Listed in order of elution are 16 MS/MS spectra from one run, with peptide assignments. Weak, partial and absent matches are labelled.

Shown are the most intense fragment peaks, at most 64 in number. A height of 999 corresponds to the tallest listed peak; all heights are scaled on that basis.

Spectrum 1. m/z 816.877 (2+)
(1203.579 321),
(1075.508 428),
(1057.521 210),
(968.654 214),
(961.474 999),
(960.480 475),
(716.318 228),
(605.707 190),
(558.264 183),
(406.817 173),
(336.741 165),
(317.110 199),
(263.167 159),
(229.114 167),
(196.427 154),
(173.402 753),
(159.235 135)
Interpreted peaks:
b3+: 317.110
y9+: 960.480
y10+: 1075.508
y12+: 1203.579
Potential peptides:
1) NSDLGAN[Deamidated]PTNDGSTIR 65%
2) NSDLGANPTN[Deamidated]DGSTIR 15%
Too few site-determining ions to place the modification firmly.

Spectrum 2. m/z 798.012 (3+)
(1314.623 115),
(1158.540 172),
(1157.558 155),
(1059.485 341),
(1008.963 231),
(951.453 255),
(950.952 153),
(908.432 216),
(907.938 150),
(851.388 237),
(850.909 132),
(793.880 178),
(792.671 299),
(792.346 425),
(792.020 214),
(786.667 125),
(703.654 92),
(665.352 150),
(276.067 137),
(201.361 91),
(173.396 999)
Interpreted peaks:
prec-H2O+++: 792.020
prec-NH3+++: 792.346
y15++: 793.880
y16++: 851.388
y17++: 907.938
y17++ 13C: 908.432
y18++: 951.453
y19++: 1008.963
y20++: 1059.485
y10+: 1158.540
y12+: 1314.623
Potential peptides:
1) C[Carbamidomethyl]NTDSIDNSAGVDTSDHEVN[Deamidated]IK 60%
2) C[Carbamidomethyl]NTDSIDN[Deamidated]SAGVDTSDHEVNIK 10%
Too few site-determining ions to place the modification firmly.

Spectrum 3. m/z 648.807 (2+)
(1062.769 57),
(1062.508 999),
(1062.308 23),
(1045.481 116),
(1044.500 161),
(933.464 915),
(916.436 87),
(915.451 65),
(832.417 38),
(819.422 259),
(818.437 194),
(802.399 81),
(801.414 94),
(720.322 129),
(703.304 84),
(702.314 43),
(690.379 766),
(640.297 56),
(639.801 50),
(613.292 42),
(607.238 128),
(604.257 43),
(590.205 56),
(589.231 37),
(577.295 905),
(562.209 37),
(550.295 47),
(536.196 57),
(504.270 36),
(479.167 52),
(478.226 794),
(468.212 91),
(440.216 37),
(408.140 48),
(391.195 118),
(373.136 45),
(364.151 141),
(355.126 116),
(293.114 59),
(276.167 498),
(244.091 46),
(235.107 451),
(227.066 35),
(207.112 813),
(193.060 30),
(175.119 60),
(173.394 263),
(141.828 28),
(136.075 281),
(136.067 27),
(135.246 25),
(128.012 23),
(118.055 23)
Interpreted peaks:
imm Y: 136.075
y1+: 175.119
a2+: 207.112
b2+: 235.107
Q[Deamidated]N internal: 244.091
y2+: 276.167
YQ[Deamidated] internal: 293.114
b3+: 364.151
Q[Deamidated]NQ[Deamidated] internal: 373.136
y3+: 391.195
y4+: 478.226
YQ[Deamidated]NQ[Deamidated] internal: 536.196
y5+: 577.295
b5-H2O+: 589.231
b5-NH3+: 590.205
b5+: 607.238
y10++: 613.292
prec-H2O++: 639.801
prec-NH3++: 640.297
y6+: 690.379
b6-H2O+: 702.314
b6+: 720.322
y7-H2O+: 801.414
y7-NH3+: 802.399
y7+: 819.422
y8-H2O+: 915.451
y8-NH3+: 916.436
y8+: 933.464
y9-H2O+: 1044.500
y9-NH3+: 1045.481
y9+: 1062.508
Potential peptides:
1) AYQ[Deamidated]NQ[Deamidated]LVSDTR 90%
2) AYQ[Deamidated]N[Deamidated]QLVSDTR 10%
Too few site-determining ions to place the modification firmly.
Calculated mass: 1295.5994 Da
Order taken from the database: none

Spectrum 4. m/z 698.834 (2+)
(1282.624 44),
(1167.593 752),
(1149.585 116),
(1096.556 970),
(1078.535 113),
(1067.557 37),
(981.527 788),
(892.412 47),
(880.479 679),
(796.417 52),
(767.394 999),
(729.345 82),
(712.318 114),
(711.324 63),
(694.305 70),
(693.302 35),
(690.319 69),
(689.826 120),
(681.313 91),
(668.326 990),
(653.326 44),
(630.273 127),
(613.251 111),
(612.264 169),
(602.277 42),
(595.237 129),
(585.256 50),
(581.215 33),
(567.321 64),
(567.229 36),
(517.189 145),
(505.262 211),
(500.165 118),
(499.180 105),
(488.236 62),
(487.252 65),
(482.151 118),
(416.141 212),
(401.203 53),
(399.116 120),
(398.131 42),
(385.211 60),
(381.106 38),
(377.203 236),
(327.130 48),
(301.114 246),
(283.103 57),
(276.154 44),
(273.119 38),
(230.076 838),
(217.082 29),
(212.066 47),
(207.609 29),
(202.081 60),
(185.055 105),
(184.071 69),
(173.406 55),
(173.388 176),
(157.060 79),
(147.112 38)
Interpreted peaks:
y1+: 147.112
a2+: 202.081
b2-H2O+: 212.066
DT internal: 217.082
b2+: 230.076
a3+: 273.119
y2+: 276.154
b3-H2O+: 283.103
b3+: 301.114
y3+: 377.203
b4-H2O+: 398.131
b4-NH3+: 399.116
ADTL internal: 401.203
b4+: 416.141
y4-H2O+: 487.252
y4-NH3+: 488.236
b5-H2O+: 499.180
b5-NH3+: 500.165
y4+: 505.262
b5+: 517.189
a6+: 602.277
b6-H2O+: 612.264
b6-NH3+: 613.251
b6+: 630.273
y5+: 668.326
prec-H2O++: 689.826
prec-NH3++: 690.319
b7-H2O+: 711.324
b7-NH3+: 712.318
b7+: 729.345
y6+: 767.394
y7+: 880.479
b8+: 892.412
y8+: 981.527
y9-H2O+: 1078.535
y9+: 1096.556
y10-H2O+: 1149.585
y10+: 1167.593
y11+: 1282.624
Potential peptides:
1) NN[Deamidated]ADTLVYQTEK 80%
2) N[Deamidated]NADTLVYQTEK 20%
Too few site-determining ions to place the modification firmly.

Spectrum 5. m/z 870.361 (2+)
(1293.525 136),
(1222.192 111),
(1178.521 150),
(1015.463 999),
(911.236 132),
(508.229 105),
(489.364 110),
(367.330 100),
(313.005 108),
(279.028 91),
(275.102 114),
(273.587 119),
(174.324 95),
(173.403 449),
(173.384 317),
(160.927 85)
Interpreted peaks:
y9++: 508.229
y9+: 1015.463
y10+: 1178.521
y11+: 1293.525
Potential peptides:
1) ESETDYPEWANN[Deamidated]GAR 50%
2) ESETDYPEWAN[Deamidated]NGAR 10%
Too few site-determining ions to place the modification firmly.

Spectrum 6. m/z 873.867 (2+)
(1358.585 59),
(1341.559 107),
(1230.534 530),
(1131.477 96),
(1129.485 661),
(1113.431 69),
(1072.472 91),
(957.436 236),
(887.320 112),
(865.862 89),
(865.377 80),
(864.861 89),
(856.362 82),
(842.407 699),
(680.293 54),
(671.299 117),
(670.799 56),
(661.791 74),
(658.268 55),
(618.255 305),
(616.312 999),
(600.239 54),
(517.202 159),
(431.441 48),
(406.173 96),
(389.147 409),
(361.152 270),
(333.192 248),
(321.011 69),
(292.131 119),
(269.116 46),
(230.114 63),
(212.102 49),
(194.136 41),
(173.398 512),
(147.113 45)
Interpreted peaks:
y1+: 147.113
QT-H2O internal: 212.102
QT internal: 230.114
YQ internal: 292.131
y2+: 333.192
a4+: 361.152
b4+: 389.147
b5+: 517.202
b6-H2O+: 600.239
y5+: 616.312
b6+: 618.255
y12-H2O++: 670.799
y7+: 842.407
prec-H2O++: 864.861
b9-H2O+: 887.320
y8+: 957.436
y9+: 1072.472
y10+: 1129.485
y11+: 1230.534
y12-NH3+: 1341.559
y12+: 1358.585
Potential peptides:
1) AN[Ammonia-loss]GYQTGDDPEPGEWK 65%

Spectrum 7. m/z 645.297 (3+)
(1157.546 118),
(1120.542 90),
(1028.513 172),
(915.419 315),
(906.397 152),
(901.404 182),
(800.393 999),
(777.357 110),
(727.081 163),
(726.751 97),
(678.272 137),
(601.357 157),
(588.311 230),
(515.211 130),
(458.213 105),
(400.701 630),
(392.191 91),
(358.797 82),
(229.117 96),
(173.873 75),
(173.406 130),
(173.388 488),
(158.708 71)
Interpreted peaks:
VE internal: 229.117
y7++: 400.701
y8++: 458.213
b6+: 515.211
y5+: 588.311
b7+: 678.272
y7+: 800.393
y8+: 915.419
y10+: 1157.546
Potential peptides:
1) GAADEAYVEIDPDNGEIR 90%
Calculated mass: 1932.8701 Da
Termini: one end was not made by the enzyme
Order taken from the database: G1-A6, E9-I10, P12-D13, N14-R18

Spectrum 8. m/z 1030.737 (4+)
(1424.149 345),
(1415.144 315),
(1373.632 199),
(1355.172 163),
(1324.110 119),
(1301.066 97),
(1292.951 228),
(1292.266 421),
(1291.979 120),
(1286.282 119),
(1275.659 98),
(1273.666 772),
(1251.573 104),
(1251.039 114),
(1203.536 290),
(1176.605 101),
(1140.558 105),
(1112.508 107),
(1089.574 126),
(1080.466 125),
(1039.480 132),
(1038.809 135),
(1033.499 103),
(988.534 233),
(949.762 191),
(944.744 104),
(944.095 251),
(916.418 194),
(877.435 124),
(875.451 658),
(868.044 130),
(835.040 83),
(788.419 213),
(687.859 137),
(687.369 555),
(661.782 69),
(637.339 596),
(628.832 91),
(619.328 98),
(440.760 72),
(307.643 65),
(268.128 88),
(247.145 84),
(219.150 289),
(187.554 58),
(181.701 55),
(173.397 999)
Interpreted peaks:
a2+: 219.150
b2+: 247.145
y12-NH3++: 628.832
y12++: 637.339
y6+: 687.369
y13++: 687.859
y7+: 788.419
b22+++: 835.040
y8+: 875.451
b26+++: 949.762
y9+: 988.534
y10+: 1089.574
y11+: 1176.605
b21++: 1203.536
y12+: 1273.666
b25++: 1373.632
b26-H2O++: 1415.144
b26++: 1424.149
Potential peptides:
1) FVTEM[Oxidation]NSYAQ[Deamidated]SLGLHHTHYGDPSGVTPSTLSTPSDQLK 35%
2) FVTEM[Oxidation]N[Deamidated]SYAQSLGLHHTHYGDPSGVTPSTLSTPSDQLK 35%
Too few site-determining ions to place the modification firmly.

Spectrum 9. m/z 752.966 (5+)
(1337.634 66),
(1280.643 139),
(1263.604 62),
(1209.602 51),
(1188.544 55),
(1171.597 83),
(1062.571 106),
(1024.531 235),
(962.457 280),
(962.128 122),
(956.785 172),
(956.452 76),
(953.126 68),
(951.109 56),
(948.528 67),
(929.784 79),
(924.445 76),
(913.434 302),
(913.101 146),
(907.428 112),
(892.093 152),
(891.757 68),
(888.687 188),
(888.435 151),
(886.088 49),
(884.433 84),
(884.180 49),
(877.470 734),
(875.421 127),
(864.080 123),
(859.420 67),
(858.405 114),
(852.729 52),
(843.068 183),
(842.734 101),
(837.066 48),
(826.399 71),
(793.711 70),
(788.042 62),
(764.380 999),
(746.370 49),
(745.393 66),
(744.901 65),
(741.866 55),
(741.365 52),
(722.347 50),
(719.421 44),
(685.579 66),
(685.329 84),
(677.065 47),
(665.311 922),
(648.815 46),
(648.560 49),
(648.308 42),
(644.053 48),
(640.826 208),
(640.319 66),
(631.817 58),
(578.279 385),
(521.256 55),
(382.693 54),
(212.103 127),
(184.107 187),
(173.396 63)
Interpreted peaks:
a2+: 184.107
b2+: 212.103
y8++: 382.693
y5+: 521.256
y6+: 578.279
b13-NH3++: 631.817
b13++: 640.319
y7+: 665.311
y13-NH3++: 685.329
y14++: 722.347
b15++: 741.365
b15++ 13C: 741.866
y8-H2O+: 746.370
y8+: 764.380
b26+++: 864.080
y9+: 877.470
b27+++: 913.101
b27+++ 13C: 913.434
b28+++: 962.128
b28+++ 13C: 962.457
y10+: 1024.531
y11+: 1171.597
Potential peptides:
1) NPPAGSYHLGTIAMANTGKPHSN[Deamidated]GSQFFIVSGTSGEK 15%
2) N[Deamidated]PPAGSYHLGTIAMANTGKPHSNGSQFFIVSGTSGEK 10%
Too few site-determining ions to place the modification firmly.

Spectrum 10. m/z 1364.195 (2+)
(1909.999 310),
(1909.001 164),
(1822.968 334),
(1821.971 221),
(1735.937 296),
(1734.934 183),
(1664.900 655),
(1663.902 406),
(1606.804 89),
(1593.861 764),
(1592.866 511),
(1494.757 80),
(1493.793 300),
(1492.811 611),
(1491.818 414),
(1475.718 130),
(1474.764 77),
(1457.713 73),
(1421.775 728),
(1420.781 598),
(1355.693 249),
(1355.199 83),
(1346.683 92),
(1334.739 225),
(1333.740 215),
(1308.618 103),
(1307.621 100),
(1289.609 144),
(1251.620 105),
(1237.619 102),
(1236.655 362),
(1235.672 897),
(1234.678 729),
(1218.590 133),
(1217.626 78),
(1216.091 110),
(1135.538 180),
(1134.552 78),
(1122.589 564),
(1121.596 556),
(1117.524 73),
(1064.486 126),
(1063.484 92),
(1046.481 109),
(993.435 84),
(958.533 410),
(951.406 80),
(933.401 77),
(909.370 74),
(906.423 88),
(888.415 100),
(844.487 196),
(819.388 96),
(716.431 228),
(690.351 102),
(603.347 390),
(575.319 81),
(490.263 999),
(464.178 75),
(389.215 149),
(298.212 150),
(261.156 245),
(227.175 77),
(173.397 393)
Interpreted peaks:
b2+: 227.175
y2+: 261.156
b3+: 298.212
y3+: 389.215
AYND internal: 464.178
y4+: 490.263
b5+: 575.319
y5+: 603.347
b6+: 690.351
y6+: 716.431
b7+: 819.388
y7+: 844.487
b8-H2O+: 888.415
b8+: 906.423
y8+: 958.533
b10-H2O+: 1046.481
b10+: 1064.486
b11-H2O+: 1117.524
y9+: 1121.596
b11+: 1135.538
y10+: 1234.678
y10+ 13C: 1235.672
b13-H2O+: 1289.609
b13+: 1307.621
b13+ 13C: 1308.618
y11+: 1333.740
y11+ 13C: 1334.739
prec-H2O++: 1355.199
prec-NH3++: 1355.693
y12+: 1420.781
y12+ 13C: 1421.775
y13+: 1491.818
y13+ 13C: 1492.811
y14+: 1592.866
y14+ 13C: 1593.861
b16+: 1606.804
y15+: 1663.902
y15+ 13C: 1664.900
y16+: 1734.934
y16+ 13C: 1735.937
y17+: 1821.971
y17+ 13C: 1822.968
y18+: 1909.001
y18+ 13C: 1909.999
Potential peptides:
1) LIAYNDQ[Deamidated]SSAATASVLYNQLITQNK 90%
2) LIAYN[Deamidated]DQSSAATASVLYNQLITQNK 5%
Too few site-determining ions to place the modification firmly.
Calculated mass: 2726.3763 Da
Order taken from the database: Y4-N5, N24-K25

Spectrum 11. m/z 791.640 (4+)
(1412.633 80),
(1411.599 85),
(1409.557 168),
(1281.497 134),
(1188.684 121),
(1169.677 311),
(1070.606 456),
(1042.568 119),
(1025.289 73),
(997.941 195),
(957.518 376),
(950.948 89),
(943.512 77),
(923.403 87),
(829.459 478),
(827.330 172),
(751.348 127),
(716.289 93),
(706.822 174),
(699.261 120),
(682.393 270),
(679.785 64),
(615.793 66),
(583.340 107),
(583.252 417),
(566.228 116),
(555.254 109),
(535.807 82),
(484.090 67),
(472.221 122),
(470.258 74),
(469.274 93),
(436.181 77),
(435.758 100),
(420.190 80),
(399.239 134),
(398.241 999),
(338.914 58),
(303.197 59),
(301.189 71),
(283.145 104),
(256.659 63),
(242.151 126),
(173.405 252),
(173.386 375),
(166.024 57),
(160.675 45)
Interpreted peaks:
QL internal: 242.151
a2+: 283.145
y3+: 301.189
y4+: 398.241
YSGQ internal: 436.181
y5+: 469.274
y10++: 535.807
b5-NH3+: 566.228
b5+: 583.252
y7+: 682.393
b7+: 751.348
y8+: 829.459
b9+: 923.403
y9+: 957.518
y10+: 1070.606
y11+: 1169.677
b13+: 1281.497
b14+: 1409.557
Potential peptides:
1) FYSGQPAN[Deamidated]GN[Deamidated]GGEQLSATNVVIQFVNAPPGK 65%
2) FYSGQPANGN[Deamidated]GGEQ[Deamidated]LSATNVVIQFVNAPPGK 5%
3) FYSGQPAN[Deamidated]GNGGEQ[Deamidated]LSATNVVIQFVNAPPGK 5%
Too few site-determining ions to place the modification firmly.

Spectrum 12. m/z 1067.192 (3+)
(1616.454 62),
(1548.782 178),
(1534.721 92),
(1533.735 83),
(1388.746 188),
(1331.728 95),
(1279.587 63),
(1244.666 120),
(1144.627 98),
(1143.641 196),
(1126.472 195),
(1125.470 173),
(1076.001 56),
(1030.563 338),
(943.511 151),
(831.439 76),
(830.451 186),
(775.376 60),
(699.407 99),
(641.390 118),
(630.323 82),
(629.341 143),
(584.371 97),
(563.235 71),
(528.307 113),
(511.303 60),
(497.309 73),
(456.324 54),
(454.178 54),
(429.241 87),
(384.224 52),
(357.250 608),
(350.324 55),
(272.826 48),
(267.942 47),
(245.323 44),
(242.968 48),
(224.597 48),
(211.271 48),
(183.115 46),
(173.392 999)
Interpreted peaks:
y3+: 357.250
b4+: 429.241
y4+: 456.324
b5+: 528.307
y6+: 584.371
b6+: 641.390
y7+: 699.407
y8+: 830.451
y9+: 943.511
y10+: 1030.563
y11+: 1143.641
y26++: 1279.587
y13+: 1331.728
y14+: 1388.746
b16-H2O+: 1533.735
b16-NH3+: 1534.721
y15+: 1548.782
Potential peptides:
1) LVSEVLSSN[Deamidated]GSTSMASVC[Carbamidomethyl]GSTLSLMDAGVPIK with an M+1 precursor 90%
Calculated mass: 3197.5506 Da
Order taken from the database: L1-E4, S7-V17, S20-T21, A27-G28, P30-K32

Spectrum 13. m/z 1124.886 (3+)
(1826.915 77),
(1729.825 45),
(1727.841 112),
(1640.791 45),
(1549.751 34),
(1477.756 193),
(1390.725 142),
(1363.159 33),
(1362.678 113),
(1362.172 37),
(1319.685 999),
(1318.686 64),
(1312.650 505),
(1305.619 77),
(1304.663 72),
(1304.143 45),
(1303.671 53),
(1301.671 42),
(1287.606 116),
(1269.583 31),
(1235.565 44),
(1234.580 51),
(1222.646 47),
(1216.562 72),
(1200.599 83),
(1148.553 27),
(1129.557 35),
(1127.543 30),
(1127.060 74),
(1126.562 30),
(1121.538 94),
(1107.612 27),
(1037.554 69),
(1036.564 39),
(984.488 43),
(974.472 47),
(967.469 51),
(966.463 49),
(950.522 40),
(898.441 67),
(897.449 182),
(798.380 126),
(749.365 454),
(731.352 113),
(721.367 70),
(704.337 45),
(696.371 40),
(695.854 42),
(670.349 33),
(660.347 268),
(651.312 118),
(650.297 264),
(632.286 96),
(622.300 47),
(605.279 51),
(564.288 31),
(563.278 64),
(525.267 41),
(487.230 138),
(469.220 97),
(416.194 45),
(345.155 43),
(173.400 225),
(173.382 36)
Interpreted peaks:
b3+: 345.155
b4+: 416.194
b5-H2O+: 469.220
b5+: 487.230
PDNVV internal: 525.267
a6+: 622.300
b6-H2O+: 632.286
b6+: 650.297
y12++: 660.347
a7+: 721.367
b7-H2O+: 731.352
b7+: 749.365
y8+: 950.522
b10+: 974.472
y9+: 1037.554
b11+: 1121.538
y21++: 1126.562
y21++ 13C: 1127.060
b12-H2O+: 1200.599
y11+: 1222.646
y12-H2O+: 1301.671
y25-NH3++: 1304.143
y25++: 1312.650
y12+: 1319.685
y26++: 1362.172
y26++ 13C: 1362.678
y13+: 1390.725
y14+: 1477.756
y16+: 1727.841
y17+: 1826.915
Potential peptides:
1) SAWAAYVPGAFPDNVVSYSAPNASTVVFQ[Deamidated]LN[Deamidated]K 70%
2) SAWAAYVPGAFPDNVVSYSAPN[Deamidated]ASTVVFQLN[Deamidated]K 15%
3) SAWAAYVPGAFPDNVVSYSAPN[Deamidated]ASTVVFQ[Deamidated]LNK 10%
Too few site-determining ions to place the modification firmly.

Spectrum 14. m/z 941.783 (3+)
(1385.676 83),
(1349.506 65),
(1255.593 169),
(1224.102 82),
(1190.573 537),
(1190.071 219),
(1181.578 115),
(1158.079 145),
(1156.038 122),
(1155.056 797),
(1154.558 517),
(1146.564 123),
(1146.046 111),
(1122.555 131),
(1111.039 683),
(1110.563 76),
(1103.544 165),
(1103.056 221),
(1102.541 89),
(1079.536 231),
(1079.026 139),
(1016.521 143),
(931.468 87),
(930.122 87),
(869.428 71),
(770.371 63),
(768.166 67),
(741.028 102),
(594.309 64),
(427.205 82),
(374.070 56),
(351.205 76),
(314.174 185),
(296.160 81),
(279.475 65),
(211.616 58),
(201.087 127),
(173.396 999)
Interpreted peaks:
b2+: 201.087
b3-H2O+: 296.160
b3+: 314.174
b4-H2O+: 427.205
y16++: 931.468
y19-NH3++: 1102.541
y19++: 1111.039
y20-CH4SO++: 1122.555
y20-NH3++: 1146.046
y20++: 1154.558
y20++ 13C: 1155.056
y21-CH4SO++: 1158.079
y21-NH3++: 1181.578
y21++: 1190.071
y21++ 13C: 1190.573
y22++: 1255.593
y12+: 1385.676
Potential peptides:
1) EALMASPFDFSELQAN[Deamidated]HILDM[Oxidation]TLGR 40%
2) EALMASPFDFSELQ[Deamidated]ANHILDM[Oxidation]TLGR 40%
Too few site-determining ions to place the modification firmly.

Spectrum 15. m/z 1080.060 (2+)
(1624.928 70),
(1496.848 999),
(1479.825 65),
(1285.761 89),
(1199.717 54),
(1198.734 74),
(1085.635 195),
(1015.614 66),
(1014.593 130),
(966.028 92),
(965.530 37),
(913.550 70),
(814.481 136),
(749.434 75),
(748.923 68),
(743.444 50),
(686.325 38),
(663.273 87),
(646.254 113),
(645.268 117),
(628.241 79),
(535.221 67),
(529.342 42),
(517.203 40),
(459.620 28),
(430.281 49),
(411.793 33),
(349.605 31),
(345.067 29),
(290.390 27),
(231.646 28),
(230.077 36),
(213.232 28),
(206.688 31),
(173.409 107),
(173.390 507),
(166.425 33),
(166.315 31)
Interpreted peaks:
b2+: 230.077
y4+: 430.281
b5-H2O+: 517.203
y5+: 529.342
b5+: 535.221
b6-H2O+: 645.268
b6-NH3+: 646.254
b6+: 663.273
y7+: 743.444
y15++: 748.923
y8+: 814.481
y9+: 913.550
y19++: 965.530
y10+: 1014.593
y11+: 1085.635
y12+: 1198.734
y13+: 1285.761
y15-NH3+: 1479.825
y15+: 1496.848
y16+: 1624.928
Potential peptides:
1) NN[Deamidated]FGTQPNSLATVADVVAALR 60%
2) N[Deamidated]NFGTQPNSLATVADVVAALR 40%
Too few site-determining ions to place the modification firmly.

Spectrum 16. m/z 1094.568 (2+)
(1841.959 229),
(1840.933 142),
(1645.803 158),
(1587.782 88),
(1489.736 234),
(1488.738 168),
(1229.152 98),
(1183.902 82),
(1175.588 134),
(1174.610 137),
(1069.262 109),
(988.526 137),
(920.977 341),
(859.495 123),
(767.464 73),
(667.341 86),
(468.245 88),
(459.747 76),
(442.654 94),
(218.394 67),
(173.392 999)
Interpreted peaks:
PVGVD internal: 468.245
y7+: 859.495
y16++: 920.977
y8+: 988.526
y9+: 1174.610
y12+: 1488.738
y12+ 13C: 1489.736
y13+: 1587.782
y16+: 1840.933
Potential peptides:
1) FTVPVGVDQAWEILTDLER 90%
Calculated mass: 2187.1212 Da
Termini: one end was not made by the enzyme
Order taken from the database: F1-V3, P4-G6, D8-A10, I13-R19

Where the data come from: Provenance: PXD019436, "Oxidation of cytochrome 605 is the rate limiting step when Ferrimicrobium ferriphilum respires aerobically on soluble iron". The sample analysed here came from Ferrimicrobium acidiphilum DSM 19497. Sample details: run type: fraction series; strain: DSM 19497; material: cells; fraction: basic reverse phase fraction 02. Enzymatic digestion was performed using trypsin. The spectra come from Orbitrap Fusion, and fragmentation was by HCD.